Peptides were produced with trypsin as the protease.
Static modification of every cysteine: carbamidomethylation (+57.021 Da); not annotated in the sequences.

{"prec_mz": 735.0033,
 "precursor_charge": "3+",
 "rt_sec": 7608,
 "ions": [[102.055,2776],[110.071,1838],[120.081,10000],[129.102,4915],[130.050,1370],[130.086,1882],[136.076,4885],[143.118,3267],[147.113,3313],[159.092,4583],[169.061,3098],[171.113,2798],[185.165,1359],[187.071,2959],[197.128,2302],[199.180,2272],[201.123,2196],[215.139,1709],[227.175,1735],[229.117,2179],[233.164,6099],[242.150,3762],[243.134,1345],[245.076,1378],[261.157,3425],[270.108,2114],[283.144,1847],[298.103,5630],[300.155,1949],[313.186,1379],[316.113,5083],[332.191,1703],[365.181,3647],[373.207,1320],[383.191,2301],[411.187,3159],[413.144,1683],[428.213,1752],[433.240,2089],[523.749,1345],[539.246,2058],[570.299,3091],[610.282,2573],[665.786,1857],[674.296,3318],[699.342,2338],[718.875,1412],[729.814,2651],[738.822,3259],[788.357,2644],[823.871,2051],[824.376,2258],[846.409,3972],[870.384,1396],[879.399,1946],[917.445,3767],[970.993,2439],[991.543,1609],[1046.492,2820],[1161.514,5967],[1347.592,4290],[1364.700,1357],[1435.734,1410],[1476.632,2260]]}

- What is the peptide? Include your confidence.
  EGELQAVEWDEAFEHTANK
Probability: 99%
Other possibilities: -

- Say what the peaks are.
  147.113 y1, 261.157 y2, 332.191 y3, 433.240 y4, 570.299 y5, 699.342 y6, 846.409 y7, 917.445 y8, 1046.492 y9, 523.749 y9^2, 1161.514 y10, 1347.592 y11, 674.296 y11^2, 1476.632 y12, 738.822 y12^2, 788.357 y13^2, 823.871 y14^2, 187.071 b2, 316.113 b3, 129.102 y1-H2O, 130.086 y1-NH3, 665.786 y11-NH3^2, 729.814 y12-H2O^2, 879.399 y15-NH3^2, 169.061 b2-H2O, 298.103 b3-H2O, 411.187 b4-H2O, 539.246 b5-H2O, 610.282 b6-H2O, 102.055 a1, 143.118 int(AV-CO), 171.113 int(AV), 201.123 int(VE-CO), 215.139 int(EL-CO), 229.117 int(VE), 242.150 int(LQ), 243.134 int(EL), 245.076 int(DE), 300.155 int(GEL), 313.186 int(LQA), 428.213 int(GELQ), 110.071 imm. H, 120.081 imm. F, 159.092 imm. W, 824.376 y14^2 13C